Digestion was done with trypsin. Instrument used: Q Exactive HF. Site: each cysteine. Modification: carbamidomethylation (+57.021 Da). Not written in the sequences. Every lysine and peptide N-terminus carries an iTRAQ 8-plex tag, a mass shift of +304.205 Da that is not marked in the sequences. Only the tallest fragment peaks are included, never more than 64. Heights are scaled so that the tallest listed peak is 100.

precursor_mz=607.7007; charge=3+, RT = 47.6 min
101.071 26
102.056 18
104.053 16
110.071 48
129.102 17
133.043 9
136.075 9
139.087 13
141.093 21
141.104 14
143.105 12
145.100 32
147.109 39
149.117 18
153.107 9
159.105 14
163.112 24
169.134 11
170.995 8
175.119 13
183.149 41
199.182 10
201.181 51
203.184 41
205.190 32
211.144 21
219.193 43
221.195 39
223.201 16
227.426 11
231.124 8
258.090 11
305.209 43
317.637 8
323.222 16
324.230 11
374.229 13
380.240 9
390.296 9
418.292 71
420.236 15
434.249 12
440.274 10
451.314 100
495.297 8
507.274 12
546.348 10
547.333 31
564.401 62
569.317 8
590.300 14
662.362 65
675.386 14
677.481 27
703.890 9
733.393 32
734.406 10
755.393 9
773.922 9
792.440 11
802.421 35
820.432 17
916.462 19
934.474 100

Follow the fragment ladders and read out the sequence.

Precursor record: m/z 607.7007 | charge 3+ | neutral mass 1820.080 Da.

Starting from water plus a proton (19.018), the y series reads from the C-terminus:
y1 451.314: +432.296 = K(+304.21)
y2 564.401: +113.087 = L/I
y3 677.481: +113.080 = L/I
The gap from the last y ion to the whole peptide (MH+) is 1143.61, which corresponds to an unresolved gap

Starting from a proton (1.007), the b series reads from the N-terminus:
b1 418.292: +417.285 = L/I with the terminal +304.21
b2 547.333: +129.041 = E
b3 662.362: +115.029 = D
b4 733.393: +71.031 = A
b5 820.432: +87.039 = S
b6 934.474: +114.042 = N

Across the two ladders, b 934.474 to the complement of y 677.481: 210.14 = a gap consistent with L/I + P

What the steps support is LEDASN[210.14 Da]LLK; they leave the rest open. L = Leu or Ile.

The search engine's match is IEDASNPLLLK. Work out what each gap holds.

210.14: PL, 210.137 by calculation
Calculated mass 1820.087 Da; observed 1820.080 Da.

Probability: 0.99
Peaks accounted for: 451.314: y1 +K, 564.401: y2 +L, 677.481: y3 +L, 418.292: b1 +I, 547.333: b2 +E, 662.362: b3 +D, 733.393: b4 +A, 820.432: b5 +S, 934.474: b6 +N, 802.421: b5-H2O, 916.462: b6-H2O, 390.296: a1, 792.440: a5, 102.056: immonium E, 305.209: whole tag